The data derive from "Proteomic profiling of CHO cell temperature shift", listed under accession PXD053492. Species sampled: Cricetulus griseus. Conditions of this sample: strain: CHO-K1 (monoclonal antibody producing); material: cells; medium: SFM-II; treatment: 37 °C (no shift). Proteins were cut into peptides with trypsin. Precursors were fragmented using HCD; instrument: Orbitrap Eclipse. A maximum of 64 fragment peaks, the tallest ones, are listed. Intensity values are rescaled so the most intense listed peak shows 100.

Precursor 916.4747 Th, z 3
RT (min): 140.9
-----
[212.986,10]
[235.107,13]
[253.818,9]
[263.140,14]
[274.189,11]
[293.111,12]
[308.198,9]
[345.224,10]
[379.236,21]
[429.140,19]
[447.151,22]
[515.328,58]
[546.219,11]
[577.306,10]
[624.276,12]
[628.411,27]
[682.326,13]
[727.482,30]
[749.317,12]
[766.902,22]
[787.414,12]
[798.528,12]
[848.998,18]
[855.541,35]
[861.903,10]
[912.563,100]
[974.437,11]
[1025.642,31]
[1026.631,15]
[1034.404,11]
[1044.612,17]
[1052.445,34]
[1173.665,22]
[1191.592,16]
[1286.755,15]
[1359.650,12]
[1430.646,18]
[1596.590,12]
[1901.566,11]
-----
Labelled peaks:
274.189 → y2
345.224 → y3
515.328 → y5
628.411 → y6
727.482 → y7
798.528 → y8
855.541 → y9
912.563 → y10
1025.642 → y11
749.317 → b7
1052.445 → b10
1430.646 → b14
1034.404 → b10-H2O
235.107 → int FS
293.111 → int YE
308.198 → int PPI
379.236 → int PPIA
Ranked matches:
  VDFSGGWSDTPPIAYELGGAVLGLAVR	fairly confident, 90%
Modifications: none; Molecular formula: C126H191N31O38; Calculated monoisotopic mass: 2746.3966 Da; Precursor mass error: +2.1 ppm; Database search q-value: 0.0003; Precursor neutral mass: 2746.402 Da